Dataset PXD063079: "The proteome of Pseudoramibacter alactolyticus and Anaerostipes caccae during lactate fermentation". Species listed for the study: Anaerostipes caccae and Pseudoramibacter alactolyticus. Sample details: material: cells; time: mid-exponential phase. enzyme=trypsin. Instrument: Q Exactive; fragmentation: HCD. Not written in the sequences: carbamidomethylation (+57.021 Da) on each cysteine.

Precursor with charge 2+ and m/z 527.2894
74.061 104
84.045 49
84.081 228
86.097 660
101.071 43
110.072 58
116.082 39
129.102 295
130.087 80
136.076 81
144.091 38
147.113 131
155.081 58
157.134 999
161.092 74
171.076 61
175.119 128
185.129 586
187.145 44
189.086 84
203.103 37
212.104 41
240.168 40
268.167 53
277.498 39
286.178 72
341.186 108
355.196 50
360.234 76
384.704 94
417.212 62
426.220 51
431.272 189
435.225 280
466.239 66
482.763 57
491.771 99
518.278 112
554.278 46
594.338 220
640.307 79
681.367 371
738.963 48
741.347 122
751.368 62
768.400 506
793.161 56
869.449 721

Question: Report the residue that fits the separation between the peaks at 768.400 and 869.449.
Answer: gap=101.049; residue=threonine (T); residue mass=101.048

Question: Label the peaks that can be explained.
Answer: 147.113 -> y1 +K, 360.234 -> y3 +GR, 431.272 -> y4 +A, 594.338 -> y5 +Y, 681.367 -> y6 +S, 341.186 -> y6++, 768.400 -> y7 +S, 384.704 -> y7++, 869.449 -> y8 +T, 435.225 -> y8++, 491.771 -> y9++ +L, 185.129 -> b2 +AL, 286.178 -> b3 +T, 751.368 -> b8, 129.102 -> y1-H2O, 130.087 -> y1-NH3, 426.220 -> y8-H2O++, 482.763 -> y9-H2O++, 268.167 -> b3-H2O, 355.196 -> b4-H2O, 157.134 -> a2, 518.278 -> p-H2O++, 161.092 -> int. TS-CO, 171.076 -> int. TS-H2O, 189.086 -> int. TS, 74.061 -> imm(T), 84.081 -> imm(K-NH3), 86.097 -> imm(L/I), 136.076 -> imm(Y)

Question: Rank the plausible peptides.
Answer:
  ALTSSYAGRK	confident

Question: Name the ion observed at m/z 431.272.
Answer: It is y4 at m/z 431.272: the last 4 residues (AGRK), charge 1+.

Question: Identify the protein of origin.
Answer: Large ribosomal subunit protein bL20 (rplT, B0MJJ6, Anaerostipes caccae), residues 42 to 51.

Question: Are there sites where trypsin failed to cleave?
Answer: 1: after R9.